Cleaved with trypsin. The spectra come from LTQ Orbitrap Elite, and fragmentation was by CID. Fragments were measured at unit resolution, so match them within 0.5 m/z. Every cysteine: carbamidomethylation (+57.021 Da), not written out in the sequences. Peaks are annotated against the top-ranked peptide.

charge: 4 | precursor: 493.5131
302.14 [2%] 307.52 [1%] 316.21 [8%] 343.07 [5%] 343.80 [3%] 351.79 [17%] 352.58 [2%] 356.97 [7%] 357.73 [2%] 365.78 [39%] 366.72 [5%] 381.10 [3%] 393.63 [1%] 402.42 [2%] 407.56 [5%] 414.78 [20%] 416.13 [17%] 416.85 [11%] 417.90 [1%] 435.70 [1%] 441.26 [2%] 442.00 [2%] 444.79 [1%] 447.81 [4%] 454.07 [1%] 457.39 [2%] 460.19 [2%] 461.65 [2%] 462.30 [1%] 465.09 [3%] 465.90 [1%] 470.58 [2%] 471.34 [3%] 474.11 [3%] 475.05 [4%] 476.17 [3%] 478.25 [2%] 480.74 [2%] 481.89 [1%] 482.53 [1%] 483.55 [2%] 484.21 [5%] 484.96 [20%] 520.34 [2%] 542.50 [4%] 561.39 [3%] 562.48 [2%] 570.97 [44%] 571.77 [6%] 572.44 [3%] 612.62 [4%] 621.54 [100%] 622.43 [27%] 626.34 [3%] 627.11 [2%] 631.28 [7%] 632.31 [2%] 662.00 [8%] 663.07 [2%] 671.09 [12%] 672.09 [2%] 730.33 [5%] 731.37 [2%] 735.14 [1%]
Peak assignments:
y5 561.39
y10^2+ 570.97
y11^2+ +T 621.54
y11^3+ 414.78
y12^2+ +V 671.09
b3 +SRV 343.07
b5 +CQ 631.28
b5^2+ 316.21
b6 +V 730.33
b6^2+ 365.78
b7^2+ +T 416.13
b5 M+1 632.31
b6 M+1 731.37
Plausible peptides: {"SRVCQVTGK[+42.0106]RPVTGNNR": "99%"}
Mods: acetylation on K9 | Formula: C79H139N31O26S | Intensity explained: 57% | Backbone bonds with an ion: 5 of 16 | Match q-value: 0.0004 | Neutral mass: 1970.023 Da | Order not shown by the fragments: S1-V3, C4-Q5, G8-V12, T13-R17